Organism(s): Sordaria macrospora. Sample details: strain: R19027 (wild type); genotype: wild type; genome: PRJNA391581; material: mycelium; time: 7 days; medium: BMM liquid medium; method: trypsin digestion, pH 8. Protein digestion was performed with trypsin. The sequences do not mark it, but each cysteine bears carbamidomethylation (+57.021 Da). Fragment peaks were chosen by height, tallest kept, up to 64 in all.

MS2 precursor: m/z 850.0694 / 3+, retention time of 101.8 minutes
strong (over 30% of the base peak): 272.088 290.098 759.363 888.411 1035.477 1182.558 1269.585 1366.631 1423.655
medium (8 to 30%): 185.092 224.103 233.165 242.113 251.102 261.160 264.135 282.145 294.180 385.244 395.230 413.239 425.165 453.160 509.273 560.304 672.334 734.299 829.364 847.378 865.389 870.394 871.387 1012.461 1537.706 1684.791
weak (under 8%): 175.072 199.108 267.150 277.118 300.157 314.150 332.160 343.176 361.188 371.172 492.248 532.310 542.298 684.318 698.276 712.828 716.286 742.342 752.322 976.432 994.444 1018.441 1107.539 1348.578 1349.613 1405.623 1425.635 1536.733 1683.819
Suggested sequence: SSDYPTTIFIGPSFFESYNTFK
Est. probability: 0.99
Modified residues: none
Formula: C121H166N24O37
Monoisotopic mass: 2547.1846 Da
Explained intensity: 88%
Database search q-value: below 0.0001
Stretches of unproven order: P5-T7, F21-K22
Labelled peaks: y8 1035.477, y12 1423.655, y7 888.411, b13 1366.631, y6 759.363, b3 290.098, y10 1269.585, b11 1182.558, b3-H2O 272.088, y3 395.230, int. PTT-H2O 282.145, y4 509.273, int. IF-CO 233.165, a4 425.165, b8 865.389, y5 672.334, b8-H2O 847.378, b7-H2O 734.299, int. GPS 242.113, int. PTTI 413.239, int. PS 185.092, int. SY 251.102, y7-NH3 871.387, int. PTTIF 560.304, y2 294.180, b9 1012.461, int. IF 261.160, int. GPS-H2O 224.103, b4 453.160, y7-H2O 870.394, b9-H2O 994.444, y12-H2O 1405.623, y13 1536.733, int. PT 199.108, b2 175.072, int. PTT 300.157, int. PSF-H2O 314.150, y11-NH3 1349.613, int. FE 277.118, y6-NH3 742.342, int. PSF 332.160, b7 752.322, y4-NH3 492.248, y14 1683.819, b10-H2O 1107.539, y8-NH3 1018.441